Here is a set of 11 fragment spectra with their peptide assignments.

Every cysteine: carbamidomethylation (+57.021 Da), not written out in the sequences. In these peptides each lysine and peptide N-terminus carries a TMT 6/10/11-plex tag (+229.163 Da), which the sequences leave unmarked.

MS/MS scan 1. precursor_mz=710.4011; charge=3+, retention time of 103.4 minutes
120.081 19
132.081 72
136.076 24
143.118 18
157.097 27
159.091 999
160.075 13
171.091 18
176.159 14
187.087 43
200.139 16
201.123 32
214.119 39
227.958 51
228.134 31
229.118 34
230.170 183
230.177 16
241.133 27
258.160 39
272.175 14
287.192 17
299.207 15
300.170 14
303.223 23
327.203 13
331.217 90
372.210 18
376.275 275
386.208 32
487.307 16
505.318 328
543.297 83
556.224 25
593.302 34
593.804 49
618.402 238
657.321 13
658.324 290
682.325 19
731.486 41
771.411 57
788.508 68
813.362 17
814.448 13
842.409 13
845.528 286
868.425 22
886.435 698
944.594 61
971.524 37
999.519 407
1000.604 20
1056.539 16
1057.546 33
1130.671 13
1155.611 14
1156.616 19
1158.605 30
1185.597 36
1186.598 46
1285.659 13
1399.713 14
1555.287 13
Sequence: TPDDIDLWVGGLLEK
Posterior probability: 99%
Neutral mass: 2128.181 Da
Peak labels: [(157.097, "int VG"), (159.091, "imm(W)"), (201.123, "int DI-CO"), (214.119, "int VGG"), (228.134, "int GGL"), (229.118, "int DI"), (230.170, "whole tag"), (272.175, "int LW-CO"), (300.170, "int LW"), (303.223, "a1"), (327.203, "int VGGL"), (331.217, "b1"), (376.275, "y1"), (487.307, "y2-H2O"), (505.318, "y2"), (543.297, "b3"), (556.224, "int PDDID"), (618.402, "y3"), (658.324, "b4"), (731.486, "y4"), (771.411, "b5"), (788.508, "y5"), (845.528, "y6"), (868.425, "b6-H2O"), (886.435, "b6"), (944.594, "y7"), (971.524, "a7"), (999.519, "b7"), (1130.671, "y8"), (1185.597, "b8"), (1186.598, "b8 iso1")]

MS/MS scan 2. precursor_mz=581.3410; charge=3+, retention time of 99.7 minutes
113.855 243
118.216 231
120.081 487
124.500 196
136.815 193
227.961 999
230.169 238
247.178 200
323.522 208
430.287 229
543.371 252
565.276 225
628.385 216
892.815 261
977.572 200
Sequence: LSLLPPVLDQFDR
Posterior probability: 90%
Neutral mass: 1741.001 Da
Peak labels: [(120.081, "imm(F)"), (230.169, "whole tag"), (430.287, "b2"), (543.371, "b3"), (565.276, "y4")]

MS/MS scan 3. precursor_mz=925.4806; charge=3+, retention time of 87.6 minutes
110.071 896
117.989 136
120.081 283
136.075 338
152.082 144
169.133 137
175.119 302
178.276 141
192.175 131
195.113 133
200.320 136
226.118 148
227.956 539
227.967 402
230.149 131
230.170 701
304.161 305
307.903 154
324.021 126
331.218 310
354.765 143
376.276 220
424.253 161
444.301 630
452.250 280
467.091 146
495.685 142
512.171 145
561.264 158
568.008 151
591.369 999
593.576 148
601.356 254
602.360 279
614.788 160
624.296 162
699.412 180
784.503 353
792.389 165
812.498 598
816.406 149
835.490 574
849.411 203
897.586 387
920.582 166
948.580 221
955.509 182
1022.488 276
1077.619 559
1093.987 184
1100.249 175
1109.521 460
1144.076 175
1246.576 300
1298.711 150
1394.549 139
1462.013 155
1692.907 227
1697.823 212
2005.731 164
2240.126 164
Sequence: TLFPFLEPPTGVHSVGGTFGAEER
Posterior probability: 99%
Neutral mass: 2773.420 Da
Peak labels: [(110.071, "imm(H)"), (120.081, "imm(F)"), (175.119, "y1"), (195.113, "int PP"), (230.170, "whole tag"), (304.161, "y2"), (331.218, "b1"), (444.301, "b2"), (452.250, "int PPTGV"), (561.264, "y5"), (591.369, "b3"), (614.788, "y12-H2O²⁺"), (835.490, "b5"), (849.411, "y17²⁺"), (920.582, "a6"), (948.580, "b6"), (1022.488, "y10"), (1077.619, "b7"), (1109.521, "y11"), (1246.576, "y12"), (1697.823, "y17")]

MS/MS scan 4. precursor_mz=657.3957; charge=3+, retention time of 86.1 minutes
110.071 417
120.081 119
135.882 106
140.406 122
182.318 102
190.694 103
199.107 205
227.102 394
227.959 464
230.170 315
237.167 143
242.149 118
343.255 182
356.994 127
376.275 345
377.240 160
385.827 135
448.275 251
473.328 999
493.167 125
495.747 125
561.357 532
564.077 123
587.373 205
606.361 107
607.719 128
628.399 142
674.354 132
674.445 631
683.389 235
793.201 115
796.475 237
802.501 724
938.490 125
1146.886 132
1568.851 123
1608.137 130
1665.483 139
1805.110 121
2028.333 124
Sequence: FALLQPELEINPK
Posterior probability: 99%
Neutral mass: 1969.165 Da
Peak labels: [(120.081, "imm(F)"), (199.107, "int PE-CO"), (227.102, "int PE"), (230.170, "whole tag"), (237.167, "y2²⁺"), (242.149, "int LQ"), (376.275, "y1"), (377.240, "b1"), (448.275, "b2"), (473.328, "y2"), (561.357, "b3"), (587.373, "y3"), (674.445, "b4"), (802.501, "b5")]

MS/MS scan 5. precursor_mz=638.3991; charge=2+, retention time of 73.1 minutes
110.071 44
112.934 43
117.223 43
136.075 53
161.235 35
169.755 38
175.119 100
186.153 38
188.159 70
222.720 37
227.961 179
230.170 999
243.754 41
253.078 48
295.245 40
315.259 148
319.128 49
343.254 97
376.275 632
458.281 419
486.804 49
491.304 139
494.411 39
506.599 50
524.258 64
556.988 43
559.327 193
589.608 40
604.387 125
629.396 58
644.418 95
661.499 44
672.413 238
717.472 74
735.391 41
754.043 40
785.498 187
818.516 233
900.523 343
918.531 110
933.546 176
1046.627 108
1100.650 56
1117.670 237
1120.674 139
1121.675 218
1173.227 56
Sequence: LDTLLDK
Posterior probability: 99%
Neutral mass: 1274.784 Da
Peak labels: [(230.170, "whole tag"), (315.259, "a1"), (343.254, "b1"), (376.275, "y1"), (458.281, "b2"), (491.304, "y2"), (559.327, "b3"), (604.387, "y3"), (629.396, "prec-H2O²⁺"), (644.418, "a4"), (672.413, "b4"), (717.472, "y4"), (785.498, "b5"), (818.516, "y5"), (900.523, "b6"), (933.546, "y6")]

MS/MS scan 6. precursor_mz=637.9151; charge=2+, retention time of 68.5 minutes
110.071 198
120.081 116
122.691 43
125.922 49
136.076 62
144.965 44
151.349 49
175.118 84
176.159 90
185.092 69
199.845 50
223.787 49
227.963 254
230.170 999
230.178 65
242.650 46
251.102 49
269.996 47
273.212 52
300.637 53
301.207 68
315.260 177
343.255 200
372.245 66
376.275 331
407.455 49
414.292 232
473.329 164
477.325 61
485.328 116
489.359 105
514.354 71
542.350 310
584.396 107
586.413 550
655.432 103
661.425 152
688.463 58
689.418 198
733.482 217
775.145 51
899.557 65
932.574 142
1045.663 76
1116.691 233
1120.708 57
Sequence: IAQFPIK
Posterior probability: 98%
Neutral mass: 1273.816 Da
Peak labels: [(120.081, "imm(F)"), (230.170, "whole tag"), (315.260, "a1"), (343.255, "b1"), (376.275, "y1"), (414.292, "b2"), (489.359, "y2"), (514.354, "a3"), (542.350, "b3"), (586.413, "y3"), (661.425, "a4"), (689.418, "b4"), (733.482, "y4"), (899.557, "b6"), (932.574, "y6")]

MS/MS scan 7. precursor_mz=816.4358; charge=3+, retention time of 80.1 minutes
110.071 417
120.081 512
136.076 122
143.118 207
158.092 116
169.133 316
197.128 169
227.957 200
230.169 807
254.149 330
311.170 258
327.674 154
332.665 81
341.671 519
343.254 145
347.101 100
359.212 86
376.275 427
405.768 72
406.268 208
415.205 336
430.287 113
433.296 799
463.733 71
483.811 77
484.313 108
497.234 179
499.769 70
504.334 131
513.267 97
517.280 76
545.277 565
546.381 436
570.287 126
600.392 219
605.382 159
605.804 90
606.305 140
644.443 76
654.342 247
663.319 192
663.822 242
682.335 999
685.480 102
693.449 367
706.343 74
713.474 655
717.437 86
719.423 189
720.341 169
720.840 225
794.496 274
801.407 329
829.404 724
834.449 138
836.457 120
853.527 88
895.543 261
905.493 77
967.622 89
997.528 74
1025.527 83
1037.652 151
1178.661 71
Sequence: EGEHFPVNADNLTTFLGK
Posterior probability: 99%
Neutral mass: 2446.286 Da
Peak labels: [(110.071, "imm(H)"), (120.081, "imm(F)"), (169.133, "int PV-CO"), (197.128, "int PV"), (230.169, "whole tag"), (311.170, "int PVN"), (332.665, "b4-H2O²⁺"), (341.671, "b4²⁺"), (359.212, "b1"), (376.275, "y1"), (415.205, "b5²⁺"), (433.296, "y2"), (463.733, "b6²⁺"), (497.234, "int PVNAD"), (513.267, "b7²⁺"), (517.280, "a3"), (545.277, "b3"), (546.381, "y3"), (570.287, "b8²⁺"), (605.804, "b9²⁺"), (654.342, "a4"), (663.319, "b10²⁺"), (663.822, "b10²⁺ iso1"), (682.335, "b4"), (693.449, "y4"), (720.341, "b11²⁺"), (720.840, "b11²⁺ iso1"), (794.496, "y5"), (801.407, "a5"), (829.404, "b5"), (895.543, "y6"), (997.528, "a7"), (1025.527, "b7")]

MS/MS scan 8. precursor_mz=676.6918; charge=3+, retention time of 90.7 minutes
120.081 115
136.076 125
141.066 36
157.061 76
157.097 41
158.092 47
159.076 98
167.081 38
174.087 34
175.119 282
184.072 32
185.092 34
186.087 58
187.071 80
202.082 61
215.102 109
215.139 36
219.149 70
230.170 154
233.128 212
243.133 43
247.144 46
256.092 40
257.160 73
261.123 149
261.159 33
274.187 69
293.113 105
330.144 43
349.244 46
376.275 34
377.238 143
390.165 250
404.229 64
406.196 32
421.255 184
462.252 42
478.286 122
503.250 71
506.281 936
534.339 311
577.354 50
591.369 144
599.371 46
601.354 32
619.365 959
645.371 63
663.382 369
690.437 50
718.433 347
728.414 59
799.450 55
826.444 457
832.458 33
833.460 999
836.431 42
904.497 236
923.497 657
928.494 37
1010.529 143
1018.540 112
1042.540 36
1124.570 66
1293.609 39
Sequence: FEIVDANSPYEIFVR
Posterior probability: 99%
Neutral mass: 2027.054 Da
Peak labels: [(120.081, "imm(F)"), (136.076, "imm(Y)"), (157.097, "int SP-CO"), (158.092, "y1-NH3"), (159.076, "int DA-CO"), (167.081, "int SP-H2O"), (174.087, "int NS-CO"), (175.119, "y1"), (184.072, "int NS-H2O"), (185.092, "int SP"), (186.087, "int AN"), (187.071, "int DA"), (202.082, "int NS"), (215.102, "int VD"), (215.139, "int EI-CO"), (219.149, "int FV-CO"), (230.170, "whole tag"), (233.128, "int PY-CO"), (243.133, "int EI"), (247.144, "int FV"), (257.160, "y2-NH3"), (261.123, "int PY"), (261.159, "int IF"), (274.187, "y2"), (293.113, "int YE"), (349.244, "a1"), (377.238, "b1"), (390.165, "int PYE"), (404.229, "y3-NH3"), (406.196, "int YEI"), (421.255, "y3"), (462.252, "y7²⁺"), (478.286, "a2"), (503.250, "int PYEI"), (506.281, "b2"), (534.339, "y4"), (591.369, "a3"), (601.354, "b3-H2O"), (619.365, "b3"), (645.371, "y5-H2O"), (663.382, "y5"), (690.437, "a4"), (718.433, "b4"), (826.444, "y6"), (833.460, "b5"), (904.497, "b6"), (923.497, "y7"), (1010.529, "y8"), (1018.540, "b7"), (1124.570, "y9"), (1293.609, "y11-NH3")]

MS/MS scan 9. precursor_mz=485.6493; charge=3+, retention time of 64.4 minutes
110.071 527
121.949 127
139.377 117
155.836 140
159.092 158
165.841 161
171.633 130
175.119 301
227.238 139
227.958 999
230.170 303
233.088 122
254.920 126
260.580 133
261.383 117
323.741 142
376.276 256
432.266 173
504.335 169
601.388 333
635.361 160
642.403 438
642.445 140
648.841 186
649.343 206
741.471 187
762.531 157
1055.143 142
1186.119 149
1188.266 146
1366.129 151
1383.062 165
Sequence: TTPLVLPGAK
Posterior probability: 99%
Neutral mass: 1453.926 Da
Peak labels: [(230.170, "whole tag"), (376.276, "y1"), (432.266, "b2"), (504.335, "y3"), (601.388, "y4"), (642.403, "b4"), (741.471, "b5")]

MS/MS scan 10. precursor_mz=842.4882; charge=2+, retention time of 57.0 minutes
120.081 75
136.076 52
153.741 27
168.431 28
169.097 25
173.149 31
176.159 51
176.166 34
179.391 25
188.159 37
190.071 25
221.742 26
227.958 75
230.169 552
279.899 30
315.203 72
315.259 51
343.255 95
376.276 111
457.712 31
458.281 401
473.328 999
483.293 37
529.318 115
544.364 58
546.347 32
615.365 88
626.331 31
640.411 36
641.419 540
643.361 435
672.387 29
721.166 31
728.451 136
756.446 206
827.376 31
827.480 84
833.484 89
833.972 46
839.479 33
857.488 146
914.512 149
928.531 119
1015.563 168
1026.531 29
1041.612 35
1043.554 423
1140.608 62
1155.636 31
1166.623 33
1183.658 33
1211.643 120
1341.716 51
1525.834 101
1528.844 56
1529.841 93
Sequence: LDANITGEPAPK
Posterior probability: 99%
Neutral mass: 1682.962 Da
Peak labels: [(169.097, "int PA"), (230.169, "whole tag"), (315.259, "a1"), (343.255, "b1"), (376.276, "y1"), (458.281, "b2"), (473.328, "y2"), (529.318, "b3"), (544.364, "y3"), (615.365, "a4"), (626.331, "b4-NH3"), (641.419, "y4"), (643.361, "b4"), (728.451, "a5"), (756.446, "b5"), (827.480, "y6"), (833.484, "prec-H2O²⁺"), (833.972, "prec-NH3²⁺"), (839.479, "b6-H2O"), (857.488, "b6"), (914.512, "b7"), (928.531, "y7"), (1015.563, "a8"), (1026.531, "b8-NH3"), (1041.612, "y8"), (1043.554, "b8"), (1140.608, "b9"), (1183.658, "a10"), (1211.643, "b10"), (1341.716, "y11")]

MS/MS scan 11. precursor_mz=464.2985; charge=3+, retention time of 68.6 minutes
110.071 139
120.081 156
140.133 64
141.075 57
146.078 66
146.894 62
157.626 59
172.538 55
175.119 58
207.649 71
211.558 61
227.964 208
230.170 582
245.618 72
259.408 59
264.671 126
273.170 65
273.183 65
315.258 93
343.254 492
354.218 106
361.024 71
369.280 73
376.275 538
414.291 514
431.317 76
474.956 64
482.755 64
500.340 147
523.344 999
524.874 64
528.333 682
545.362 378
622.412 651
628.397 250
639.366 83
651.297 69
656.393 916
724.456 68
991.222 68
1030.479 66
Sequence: IANQIVFK
Posterior probability: 99%
Neutral mass: 1389.874 Da
Peak labels: [(120.081, "imm(F)"), (230.170, "whole tag"), (315.258, "a1"), (343.254, "b1"), (376.275, "y1"), (414.291, "b2"), (500.340, "a3"), (523.344, "y2"), (528.333, "b3"), (622.412, "y3"), (628.397, "a4"), (639.366, "b4-NH3"), (656.393, "b4")]

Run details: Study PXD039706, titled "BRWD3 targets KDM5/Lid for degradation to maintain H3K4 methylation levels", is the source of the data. The origin of the sample is Drosophila melanogaster. The sample: material: embryos; time: 18-24 h after egg laying; extract: anti-HA immunoprecipitation; mixed conditions: BRWD3-HA IP and Oregon-R control IP, 3 replicates each. Digestion of the proteins employed trypsin. Spectra were recorded on Orbitrap Fusion using HCD fragmentation.